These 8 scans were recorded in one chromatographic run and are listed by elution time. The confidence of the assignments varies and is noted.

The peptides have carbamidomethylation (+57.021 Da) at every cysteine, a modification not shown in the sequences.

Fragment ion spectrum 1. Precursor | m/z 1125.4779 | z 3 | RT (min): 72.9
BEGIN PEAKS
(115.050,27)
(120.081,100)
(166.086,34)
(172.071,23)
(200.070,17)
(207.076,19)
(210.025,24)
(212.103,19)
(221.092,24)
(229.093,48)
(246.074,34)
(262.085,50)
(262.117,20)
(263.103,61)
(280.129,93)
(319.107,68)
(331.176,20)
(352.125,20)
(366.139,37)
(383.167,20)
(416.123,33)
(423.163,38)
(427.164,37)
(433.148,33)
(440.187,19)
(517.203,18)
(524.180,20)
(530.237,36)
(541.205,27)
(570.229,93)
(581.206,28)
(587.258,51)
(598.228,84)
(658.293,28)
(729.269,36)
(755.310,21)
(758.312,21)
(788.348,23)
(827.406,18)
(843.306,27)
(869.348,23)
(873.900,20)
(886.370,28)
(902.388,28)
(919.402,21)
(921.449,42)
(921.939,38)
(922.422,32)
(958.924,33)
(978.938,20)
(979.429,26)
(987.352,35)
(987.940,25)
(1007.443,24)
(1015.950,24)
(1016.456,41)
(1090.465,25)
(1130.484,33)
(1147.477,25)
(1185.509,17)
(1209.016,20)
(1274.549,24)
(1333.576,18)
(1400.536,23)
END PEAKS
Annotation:
y1 166.086
y2 280.129
y3 427.164
y5 541.205
y6 598.228
y7 729.269
y8 843.306
y10 987.352
y14 1400.536
b2 115.050
b3 229.093
b5 383.167
b6 440.187
b7 587.258
b9 758.312
b10 886.370
b13 1147.477
b21²⁺ 902.388
b24²⁺ 1015.950
y2-H2O 262.117
y2-NH3 263.103
y5-NH3 524.180
y6-NH3 581.206
b5-NH3 366.139
b6-NH3 423.163
b7-NH3 570.229
b10-NH3 869.348
b23-NH3²⁺ 978.938
b24-NH3²⁺ 1007.443
b27-NH3²⁺ 1185.509
int. GN 172.071
int. NP 212.103
int. M(ox)N 262.085
int. GM(ox)N 319.107
int. PGGFGN 530.237
immonium F 120.081
b24²⁺+i 1016.456
Best hit: GGNPGGFGNQGGFGNSRGGGAGLGNNQGSNMGGGM(ox)NF at M+1
Conf.: 0.85
Other possibilities: GGNPGGFGNQGGFGN(deam)SRGGGAGLGNNQGSNMGGGM(ox)NF, probability 0.05

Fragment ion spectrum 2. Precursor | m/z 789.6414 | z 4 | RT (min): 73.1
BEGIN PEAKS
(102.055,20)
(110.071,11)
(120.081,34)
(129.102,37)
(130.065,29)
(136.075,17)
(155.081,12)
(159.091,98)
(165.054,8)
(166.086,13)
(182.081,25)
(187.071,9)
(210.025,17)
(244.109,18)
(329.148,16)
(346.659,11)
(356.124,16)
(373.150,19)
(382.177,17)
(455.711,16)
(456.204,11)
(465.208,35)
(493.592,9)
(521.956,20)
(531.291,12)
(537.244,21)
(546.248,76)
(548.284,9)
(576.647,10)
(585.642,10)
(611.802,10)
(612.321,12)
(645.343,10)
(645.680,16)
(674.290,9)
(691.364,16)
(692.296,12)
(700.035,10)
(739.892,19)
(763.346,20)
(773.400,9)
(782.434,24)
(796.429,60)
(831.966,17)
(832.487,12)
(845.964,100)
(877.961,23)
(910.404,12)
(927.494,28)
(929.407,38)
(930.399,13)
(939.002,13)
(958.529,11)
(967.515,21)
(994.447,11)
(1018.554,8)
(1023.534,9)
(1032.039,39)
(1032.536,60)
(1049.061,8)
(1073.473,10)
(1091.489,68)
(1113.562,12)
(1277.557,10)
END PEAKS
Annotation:
y1 182.081
y2 329.148
y4 537.244
y9 994.447
y10 1091.489
y10²⁺ 546.248
y12 1277.557
b9 958.529
b11²⁺ 612.321
b13²⁺ 691.364
b14²⁺ 739.892
b14³⁺ 493.592
b15²⁺ 796.429
b15³⁺ 531.291
b16²⁺ 845.964
b17²⁺ 939.002
b18²⁺ 967.515
b18³⁺ 645.343
b19²⁺ 1032.039
b22³⁺ 773.400
y3-H2O 382.177
y10-H2O 1073.473
int. GP 155.081
int. GE 187.071
int. WG 244.109
int. WGE 373.150
immonium E 102.055
immonium H 110.071
immonium F 120.081
immonium Y 136.075
immonium W 159.091
b18³⁺+i 645.680
b19²⁺+i 1032.536
Best hit: ITKSGTRVDHQTGPIVWGEPGTNGQHAFY at M+2
Conf.: 0.99
Other possibilities: none close

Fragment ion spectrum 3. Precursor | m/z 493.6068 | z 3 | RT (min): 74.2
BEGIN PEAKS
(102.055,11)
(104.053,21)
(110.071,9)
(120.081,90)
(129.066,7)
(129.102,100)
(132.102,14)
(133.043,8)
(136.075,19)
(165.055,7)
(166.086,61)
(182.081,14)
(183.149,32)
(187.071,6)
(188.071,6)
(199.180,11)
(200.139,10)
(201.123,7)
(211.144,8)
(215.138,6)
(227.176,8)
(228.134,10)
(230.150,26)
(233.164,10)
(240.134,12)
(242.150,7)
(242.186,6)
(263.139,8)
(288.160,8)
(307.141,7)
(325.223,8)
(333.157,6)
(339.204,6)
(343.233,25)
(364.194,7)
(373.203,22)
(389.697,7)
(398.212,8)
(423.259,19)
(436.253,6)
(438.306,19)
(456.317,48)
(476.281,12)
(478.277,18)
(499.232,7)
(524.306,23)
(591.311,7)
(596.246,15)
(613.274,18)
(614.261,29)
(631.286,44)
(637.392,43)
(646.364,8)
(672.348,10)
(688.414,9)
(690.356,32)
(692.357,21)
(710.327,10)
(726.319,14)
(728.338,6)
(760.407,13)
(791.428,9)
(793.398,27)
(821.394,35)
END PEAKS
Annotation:
y1 182.081
y3 423.259
y4 524.306
y5 637.392
b5 631.286
b6 728.338
b2-H2O 240.134
b3-H2O 339.204
b4-H2O 499.232
b5-H2O 613.274
b5-NH3 614.261
b5-H2O²⁺ 307.141
b6-H2O 710.327
a1 102.055
a2 230.150
int. ITK-H2O 325.223
int. ITK 343.233
int. IITK 456.317
immonium C(cam) 133.043
immonium Y 136.075
Best hit: EKVCNPIITKLY at M+1
Conf.: 0.99
Other possibilities: none close

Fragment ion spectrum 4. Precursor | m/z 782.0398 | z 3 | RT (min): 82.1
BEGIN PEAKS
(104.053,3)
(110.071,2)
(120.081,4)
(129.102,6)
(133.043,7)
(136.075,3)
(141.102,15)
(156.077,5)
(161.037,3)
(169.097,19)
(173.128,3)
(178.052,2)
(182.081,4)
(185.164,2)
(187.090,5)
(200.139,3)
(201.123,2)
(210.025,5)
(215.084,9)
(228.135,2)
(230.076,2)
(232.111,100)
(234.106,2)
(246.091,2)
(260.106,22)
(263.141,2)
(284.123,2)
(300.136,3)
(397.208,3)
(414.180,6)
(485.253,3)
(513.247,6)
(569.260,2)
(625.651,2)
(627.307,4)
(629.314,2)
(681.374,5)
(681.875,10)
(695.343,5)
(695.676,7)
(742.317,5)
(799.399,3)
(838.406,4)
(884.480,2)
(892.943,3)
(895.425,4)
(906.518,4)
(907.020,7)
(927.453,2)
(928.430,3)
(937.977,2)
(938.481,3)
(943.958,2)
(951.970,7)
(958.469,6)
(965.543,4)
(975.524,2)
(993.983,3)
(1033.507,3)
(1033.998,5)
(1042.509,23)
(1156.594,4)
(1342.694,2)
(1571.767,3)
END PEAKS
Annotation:
y1 182.081
y6 799.399
y7 927.453
y9 1156.594
y11 1342.694
y13 1571.767
y15²⁺ 892.943
y16²⁺ 958.469
y17²⁺ 993.983
y18²⁺ 1042.509
y18³⁺ 695.343
b2 260.106
y18-H2O²⁺ 1033.507
y18-NH3²⁺ 1033.998
a1 133.043
a2 232.111
int. PA-CO 141.102
int. PA 169.097
int. VT-CO 173.128
int. NL-CO 200.139
int. VT 201.123
int. NL 228.135
int. ND 230.076
int. MN 246.091
int. PAM 300.136
int. PAMN 414.180
int. PAMNV 513.247
immonium M 104.053
immonium F 120.081
immonium Y 136.075
y18³⁺+i 695.676
Best hit: CVPAMNVNDSVTKQKFDNLY at M+1
Conf.: 0.99
Other possibilities: none close

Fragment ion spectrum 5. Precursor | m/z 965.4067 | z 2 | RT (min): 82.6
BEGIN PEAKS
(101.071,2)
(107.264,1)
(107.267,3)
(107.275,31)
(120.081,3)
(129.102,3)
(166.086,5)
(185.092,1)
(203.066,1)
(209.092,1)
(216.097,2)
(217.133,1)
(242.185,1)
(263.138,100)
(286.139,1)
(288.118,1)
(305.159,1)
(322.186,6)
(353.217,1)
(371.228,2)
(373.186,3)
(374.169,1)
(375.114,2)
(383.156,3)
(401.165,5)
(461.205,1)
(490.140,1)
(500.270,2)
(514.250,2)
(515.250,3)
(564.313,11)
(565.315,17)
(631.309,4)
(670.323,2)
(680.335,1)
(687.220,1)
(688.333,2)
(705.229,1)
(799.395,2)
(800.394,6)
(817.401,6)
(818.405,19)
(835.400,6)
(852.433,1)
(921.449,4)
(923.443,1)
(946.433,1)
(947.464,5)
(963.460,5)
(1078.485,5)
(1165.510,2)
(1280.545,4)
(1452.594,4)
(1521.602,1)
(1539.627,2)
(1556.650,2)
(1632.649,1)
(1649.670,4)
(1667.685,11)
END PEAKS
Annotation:
y1 166.086
y2 263.138
b2 242.185
b3 371.228
b4 500.270
b5 631.309
b6 688.333
b7 835.400
b8 963.460
b9 1078.485
b10 1165.510
b11 1280.545
b13 1452.594
b14 1539.627
b15 1667.685
y3-H2O 373.186
y3-NH3 374.169
y4-NH3 461.205
b3-H2O 353.217
b6-H2O 670.323
b8-NH3 946.433
b14-H2O 1521.602
b15-H2O 1649.670
int. DS 203.066
int. SQ 216.097
int. DSDG 375.114
immonium Q 101.071
immonium F 120.081
Best hit: KLEEMGFQDSDGDSQPF
Conf.: 0.99
Other possibilities: none close

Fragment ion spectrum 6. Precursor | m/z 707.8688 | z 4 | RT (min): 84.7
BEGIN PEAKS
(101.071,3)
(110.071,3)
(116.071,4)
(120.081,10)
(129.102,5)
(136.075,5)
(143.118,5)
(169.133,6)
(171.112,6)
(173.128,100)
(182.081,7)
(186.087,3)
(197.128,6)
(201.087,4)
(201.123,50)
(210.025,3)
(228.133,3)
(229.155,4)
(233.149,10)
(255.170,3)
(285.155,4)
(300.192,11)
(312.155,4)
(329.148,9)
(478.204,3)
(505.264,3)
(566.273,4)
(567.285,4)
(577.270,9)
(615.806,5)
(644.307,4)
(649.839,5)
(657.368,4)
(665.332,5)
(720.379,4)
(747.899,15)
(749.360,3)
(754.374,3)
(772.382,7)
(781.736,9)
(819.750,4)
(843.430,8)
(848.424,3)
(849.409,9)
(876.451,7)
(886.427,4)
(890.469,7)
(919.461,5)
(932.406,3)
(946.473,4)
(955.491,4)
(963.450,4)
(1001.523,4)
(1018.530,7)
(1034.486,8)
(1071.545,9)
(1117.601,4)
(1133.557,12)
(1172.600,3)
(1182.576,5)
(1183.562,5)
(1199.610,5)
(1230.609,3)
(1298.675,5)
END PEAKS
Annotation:
y1 182.081
y2 329.148
y7 886.427
y9 1071.545
y10 1199.610
y11 1298.675
y11²⁺ 649.839
y13²⁺ 747.899
y16²⁺ 890.469
y19³⁺ 720.379
y21³⁺ 781.736
y22³⁺ 819.750
y23³⁺ 843.430
y24³⁺ 876.451
b2 201.123
b3 300.192
y10-NH3 1182.576
y17-NH3²⁺ 946.473
a2 173.128
int. VA-CO 143.118
int. PV-CO 169.133
int. VA 171.112
int. AN 186.087
int. PV 197.128
int. EA 201.087
int. VQ 228.133
int. VAN 285.155
int. VDP 312.155
immonium Q 101.071
immonium H 110.071
immonium F 120.081
immonium Y 136.075
Best hit: SLVANPSHLEAVDPVVQGKTKAEQFY at M+1
Conf.: 0.70
Other possibilities: SLVAN(deam)PSHLEAVDPVVQGKTKAEQFY, probability 0.30

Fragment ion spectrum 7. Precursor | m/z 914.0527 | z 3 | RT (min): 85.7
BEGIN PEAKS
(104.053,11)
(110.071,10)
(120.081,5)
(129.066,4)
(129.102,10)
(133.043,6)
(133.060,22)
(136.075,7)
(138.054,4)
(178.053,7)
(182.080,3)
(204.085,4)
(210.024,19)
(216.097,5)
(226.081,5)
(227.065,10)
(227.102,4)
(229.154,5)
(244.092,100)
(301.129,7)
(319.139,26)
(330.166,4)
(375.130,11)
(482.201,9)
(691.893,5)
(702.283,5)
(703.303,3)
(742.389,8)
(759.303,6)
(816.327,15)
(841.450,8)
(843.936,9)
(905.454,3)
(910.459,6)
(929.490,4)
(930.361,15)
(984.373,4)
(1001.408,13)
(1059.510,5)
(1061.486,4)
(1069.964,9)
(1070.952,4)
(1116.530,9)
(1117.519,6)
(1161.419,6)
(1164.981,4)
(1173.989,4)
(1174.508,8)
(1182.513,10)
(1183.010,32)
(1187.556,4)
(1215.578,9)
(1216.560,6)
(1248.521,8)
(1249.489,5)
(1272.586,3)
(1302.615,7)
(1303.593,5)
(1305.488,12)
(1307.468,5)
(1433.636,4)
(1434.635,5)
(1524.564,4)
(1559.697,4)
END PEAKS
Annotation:
y1 182.080
y2 319.139
y3 482.201
y5 702.283
y6 759.303
y7 816.327
y8 930.361
y9 1001.408
y10 1161.419
y12 1305.488
y21²⁺ 1182.513
b2 244.092
b3 375.130
b10 1215.578
b11 1302.615
b12 1433.636
y2-H2O 301.129
y9-NH3 984.373
y21-NH3²⁺ 1173.989
b2-H2O 226.081
b2-NH3 227.065
b14-H2O 1559.697
a2 216.097
int. PE 227.102
int. PEPRYV 742.389
immonium M 104.053
immonium H 110.071
immonium C(cam) 133.043
immonium Y 136.075
y21²⁺+i 1183.010
b12+i 1434.635
Best hit: DQMPEPRYVVSMGSCANGGGYYHY at M+2
Conf.: 0.99
Other possibilities: none close

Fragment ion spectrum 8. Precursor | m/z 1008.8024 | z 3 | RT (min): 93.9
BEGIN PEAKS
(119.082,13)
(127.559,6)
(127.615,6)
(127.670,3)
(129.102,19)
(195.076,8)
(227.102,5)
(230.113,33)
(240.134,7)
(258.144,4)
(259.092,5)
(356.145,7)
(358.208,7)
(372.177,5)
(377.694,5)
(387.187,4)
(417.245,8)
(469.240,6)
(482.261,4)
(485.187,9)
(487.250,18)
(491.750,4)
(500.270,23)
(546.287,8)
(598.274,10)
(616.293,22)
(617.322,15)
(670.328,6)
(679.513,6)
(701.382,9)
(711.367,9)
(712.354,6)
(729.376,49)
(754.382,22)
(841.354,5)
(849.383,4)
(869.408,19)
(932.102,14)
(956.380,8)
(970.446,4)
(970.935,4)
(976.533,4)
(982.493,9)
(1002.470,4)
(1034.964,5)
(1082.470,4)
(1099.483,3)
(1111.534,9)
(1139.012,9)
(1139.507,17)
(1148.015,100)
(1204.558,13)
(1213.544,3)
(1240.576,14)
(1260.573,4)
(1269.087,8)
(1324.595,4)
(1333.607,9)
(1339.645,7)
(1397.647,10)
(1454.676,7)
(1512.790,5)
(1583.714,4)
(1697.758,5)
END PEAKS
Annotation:
y3 417.245
y4 546.287
y5 617.322
y6 754.382
y6²⁺ 377.694
y7 869.408
y8 982.493
y8²⁺ 491.750
y9 1111.534
y10 1240.576
y11 1339.645
y11²⁺ 670.328
y12 1454.676
y13 1583.714
y14 1697.758
y14²⁺ 849.383
y16²⁺ 970.446
y17²⁺ 1034.964
y18²⁺ 1099.483
y19²⁺ 1148.015
y20²⁺ 1204.558
y21²⁺ 1269.087
y22²⁺ 1333.607
y23²⁺ 1397.647
y23³⁺ 932.102
b2 230.113
b3 358.208
b4 487.250
b5 616.293
b6 729.376
y19-H2O²⁺ 1139.012
y19-NH3²⁺ 1139.507
y21-NH3²⁺ 1260.573
y22-H2O²⁺ 1324.595
b4-H2O 469.240
b6-H2O 711.367
b6-NH3 712.354
a6 701.382
parent-H2O³⁺ 1002.470
int. PE 227.102
int. KE-H2O 240.134
int. KE 258.144
int. EE 259.092
int. PEE 356.145
int. EEI 372.177
int. KEE 387.187
int. PEEE 485.187
int. KEEI 500.270
int. PEEEL 598.274
Best hit: TQKEEIPEEELNEDVEEIDHAEREL at M+1
Conf.: 0.99
Other possibilities: none close

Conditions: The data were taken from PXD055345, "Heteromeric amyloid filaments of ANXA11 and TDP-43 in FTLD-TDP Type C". Derived from Homo sapiens. Sample details: material: prefrontal cortex, sarkosyl-insoluble filament extract; clinical group: FTLD-TDP type C; extract: sarkosyl-insoluble, chymotrypsin digest; fraction: 1. Digest: chymotrypsin. Fragmentation: HCD; instrument: Q Exactive Plus.